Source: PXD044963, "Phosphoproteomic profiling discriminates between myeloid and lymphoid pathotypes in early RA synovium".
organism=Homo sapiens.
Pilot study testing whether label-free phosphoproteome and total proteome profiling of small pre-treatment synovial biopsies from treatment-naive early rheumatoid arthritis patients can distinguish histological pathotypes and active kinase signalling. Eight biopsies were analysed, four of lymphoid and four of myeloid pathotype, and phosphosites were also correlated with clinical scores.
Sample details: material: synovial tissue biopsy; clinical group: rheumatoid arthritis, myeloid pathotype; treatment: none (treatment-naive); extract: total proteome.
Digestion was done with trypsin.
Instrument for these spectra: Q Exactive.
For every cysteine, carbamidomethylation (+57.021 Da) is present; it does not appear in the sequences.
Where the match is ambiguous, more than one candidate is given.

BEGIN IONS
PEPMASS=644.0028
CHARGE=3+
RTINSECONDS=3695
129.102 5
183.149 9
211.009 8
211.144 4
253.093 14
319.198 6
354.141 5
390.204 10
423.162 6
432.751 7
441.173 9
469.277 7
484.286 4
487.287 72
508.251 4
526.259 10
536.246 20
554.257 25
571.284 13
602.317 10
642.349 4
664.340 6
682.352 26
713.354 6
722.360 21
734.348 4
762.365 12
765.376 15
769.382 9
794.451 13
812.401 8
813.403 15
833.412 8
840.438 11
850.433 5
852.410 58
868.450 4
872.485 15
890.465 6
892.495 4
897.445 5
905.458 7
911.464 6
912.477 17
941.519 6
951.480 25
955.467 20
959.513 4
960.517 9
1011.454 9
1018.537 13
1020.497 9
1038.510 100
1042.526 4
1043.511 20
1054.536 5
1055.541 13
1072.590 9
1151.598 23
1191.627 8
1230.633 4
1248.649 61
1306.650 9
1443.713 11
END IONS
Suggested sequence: HDTSLKPISVSYN(deam)PATAK [99%]
Modified residues: deamidation on N13 | Error: +1.1 ppm | Intensity explained: 65% | From protein: Carbonic anhydrase 1 (CA1, P00915) | Position in protein: 41-58 | Taxon: Homo sapiens | Measured neutral mass: 1928.987 Da
Assignments: 129.102 -> y1-H2O, 183.149 -> int PI-CO, 211.144 -> int PI, 253.093 -> b2, 319.198 -> y3, 354.141 -> b3, 390.204 -> b7^2+, 423.162 -> b4-H2O, 441.173 -> b4, 469.277 -> y5-H2O, 487.287 -> y5, 526.259 -> a5, 536.246 -> b5-H2O, 554.257 -> b5, 602.317 -> y6, 664.340 -> b6-H2O, 682.352 -> b6, 713.354 -> b13-H2O^2+, 722.360 -> b13^2+, 765.376 -> y7, 852.410 -> y8, 892.495 -> b8, 951.480 -> y9, 1020.497 -> y10-H2O, 1038.510 -> y10, 1151.598 -> y11, 1230.633 -> y12-H2O, 1248.649 -> y12, 1443.713 -> b13